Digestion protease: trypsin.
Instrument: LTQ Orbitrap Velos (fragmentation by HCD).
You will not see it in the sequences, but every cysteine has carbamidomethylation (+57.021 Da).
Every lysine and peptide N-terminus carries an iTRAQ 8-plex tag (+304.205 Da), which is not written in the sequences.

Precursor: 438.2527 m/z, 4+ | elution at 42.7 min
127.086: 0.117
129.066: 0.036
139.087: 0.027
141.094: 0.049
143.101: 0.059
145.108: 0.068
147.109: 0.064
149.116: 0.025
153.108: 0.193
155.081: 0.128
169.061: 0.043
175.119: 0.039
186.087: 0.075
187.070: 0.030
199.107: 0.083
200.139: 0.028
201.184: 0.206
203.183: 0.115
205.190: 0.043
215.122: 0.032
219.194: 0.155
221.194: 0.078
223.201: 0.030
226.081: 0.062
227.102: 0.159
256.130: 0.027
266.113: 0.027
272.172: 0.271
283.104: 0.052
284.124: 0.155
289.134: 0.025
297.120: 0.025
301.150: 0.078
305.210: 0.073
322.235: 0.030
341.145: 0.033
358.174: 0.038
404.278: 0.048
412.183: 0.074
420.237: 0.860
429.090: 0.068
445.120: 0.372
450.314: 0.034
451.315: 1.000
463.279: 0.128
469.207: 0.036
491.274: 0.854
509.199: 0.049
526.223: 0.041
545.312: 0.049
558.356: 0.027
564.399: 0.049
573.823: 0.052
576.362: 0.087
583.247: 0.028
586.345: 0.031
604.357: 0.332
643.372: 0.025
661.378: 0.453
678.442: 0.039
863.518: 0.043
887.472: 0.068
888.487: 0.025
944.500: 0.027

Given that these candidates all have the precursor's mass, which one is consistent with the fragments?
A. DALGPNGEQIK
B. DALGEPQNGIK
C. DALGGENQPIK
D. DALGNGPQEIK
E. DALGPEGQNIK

E
Number of matched b and y ions: 8 for A, 10 for B, 8 for C, 8 for D and 12 for E.

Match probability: 99%
What each peak is:
ion	m/z
y1 +K	451.315
y2 +I	564.399
y3 +N	678.442
y5 +GQ	863.518
y7 2+ +PE	545.312
y8 2+ +G	573.823
b1 +D	420.237
b2 +A	491.274
b3 +L	604.357
b4 +G	661.378
b6 +PE	887.472
b7 +G	944.500
b3-H2O	586.345
b4-H2O	643.372
a2	463.279
a3	576.362
internal GP-CO	127.086
internal GP	155.081
internal EG-H2O	169.061
internal GQ	186.087
internal EG	187.070
internal PE-CO	199.107
internal PE	227.102
internal GPE-H2O	266.113
internal GPE	284.124
internal GPEG	341.145
internal PEGQ	412.183
internal PEGQN	526.223
intact tag	305.210
b6 isotope	888.487